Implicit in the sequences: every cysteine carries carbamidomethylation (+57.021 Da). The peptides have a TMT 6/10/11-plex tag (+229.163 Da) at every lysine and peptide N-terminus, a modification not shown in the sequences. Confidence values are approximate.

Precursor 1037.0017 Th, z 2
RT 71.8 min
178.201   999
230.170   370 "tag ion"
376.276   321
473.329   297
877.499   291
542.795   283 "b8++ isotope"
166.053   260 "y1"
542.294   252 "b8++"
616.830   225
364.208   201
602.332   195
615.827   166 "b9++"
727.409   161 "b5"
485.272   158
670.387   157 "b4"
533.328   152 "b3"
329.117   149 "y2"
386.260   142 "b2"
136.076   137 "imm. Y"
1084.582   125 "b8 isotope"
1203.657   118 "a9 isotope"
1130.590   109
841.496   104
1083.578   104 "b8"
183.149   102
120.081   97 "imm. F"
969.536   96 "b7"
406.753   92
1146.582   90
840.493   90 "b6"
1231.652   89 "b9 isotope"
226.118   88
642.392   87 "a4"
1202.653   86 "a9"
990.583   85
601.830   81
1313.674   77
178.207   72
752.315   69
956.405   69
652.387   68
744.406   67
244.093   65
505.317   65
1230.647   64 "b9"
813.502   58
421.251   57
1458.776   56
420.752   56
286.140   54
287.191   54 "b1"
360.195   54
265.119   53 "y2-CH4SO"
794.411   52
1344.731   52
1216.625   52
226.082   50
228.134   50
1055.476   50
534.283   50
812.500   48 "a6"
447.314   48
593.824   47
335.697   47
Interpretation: GVFHGIENFINEASYM[Oxidation]
How sure: 0.99
Not ruled out: nothing close
PTMs: oxidation on M16
Molecular formula: C91[13C]4H138N21[15N]O28S
Mass error: +0.6 ppm
Explained intensity: 41%
Cleavages seen: 11 of 15
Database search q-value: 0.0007
Organism: Mus musculus
Cleavage: one end was not made by the enzyme
Order not shown by the fragments: I10-S14

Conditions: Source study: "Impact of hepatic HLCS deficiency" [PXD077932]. The sample analysed here came from Mus musculus. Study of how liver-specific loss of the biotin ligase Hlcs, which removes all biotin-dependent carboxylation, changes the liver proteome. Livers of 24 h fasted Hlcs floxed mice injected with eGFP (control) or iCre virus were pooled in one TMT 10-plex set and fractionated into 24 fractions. Recorded for this sample: run type: fraction series; material: liver; genotype: Hlcs floxed; time: 24 h fasted; tmt mix: eGFP-injected control and iCre-injected Hlcs liver knockout; fraction: 7. The digestion used trypsin. Instrument = Orbitrap Fusion Lumos; fragmentation = HCD.